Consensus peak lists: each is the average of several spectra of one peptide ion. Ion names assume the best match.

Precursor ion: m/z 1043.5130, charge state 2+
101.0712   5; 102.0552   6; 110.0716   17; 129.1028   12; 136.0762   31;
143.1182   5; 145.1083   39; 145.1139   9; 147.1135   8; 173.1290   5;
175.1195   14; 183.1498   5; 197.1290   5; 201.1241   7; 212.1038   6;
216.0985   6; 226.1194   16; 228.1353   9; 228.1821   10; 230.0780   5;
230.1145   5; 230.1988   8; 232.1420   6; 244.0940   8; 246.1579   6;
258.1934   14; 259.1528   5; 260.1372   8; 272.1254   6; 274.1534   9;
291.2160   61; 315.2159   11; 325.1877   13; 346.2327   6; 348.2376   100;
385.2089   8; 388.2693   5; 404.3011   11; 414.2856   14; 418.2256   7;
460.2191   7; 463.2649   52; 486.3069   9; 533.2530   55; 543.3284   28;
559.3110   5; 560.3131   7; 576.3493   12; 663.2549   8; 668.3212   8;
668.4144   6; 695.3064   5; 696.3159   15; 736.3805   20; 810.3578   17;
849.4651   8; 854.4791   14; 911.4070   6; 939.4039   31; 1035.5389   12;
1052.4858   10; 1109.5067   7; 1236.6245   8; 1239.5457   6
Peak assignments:
immonium E: 102.06
immonium Y: 136.08
tag ion: 145.11
internal-NE-CO: 216.10
internal-IN: 228.14
a1+: 230.20
internal-NE: 244.09
b1+: 258.19
y1+: 291.22
y2+: 348.24
b2+: 418.23
b3+: 533.25
a4+: 668.32
b4+: 696.32
b5+: 810.36
a6+: 911.41
b6+: 939.40
b7+: 1052.49
b8+: 1109.51
Candidate sequences:
* [+144.1021]-IC[+57.0215]DYNELGEIC[+57.0215]INGK[+144.1021] | 99%
Modifications: an iTRAQ 4-plex tag on the N-terminus, carbamidomethylation on C2, carbamidomethylation on C11 and an iTRAQ 4-plex tag on K15 | Monoisotopic mass: 2085.0114 Da

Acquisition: This one is from Plasmodium falciparum. The fragments were produced by HCD.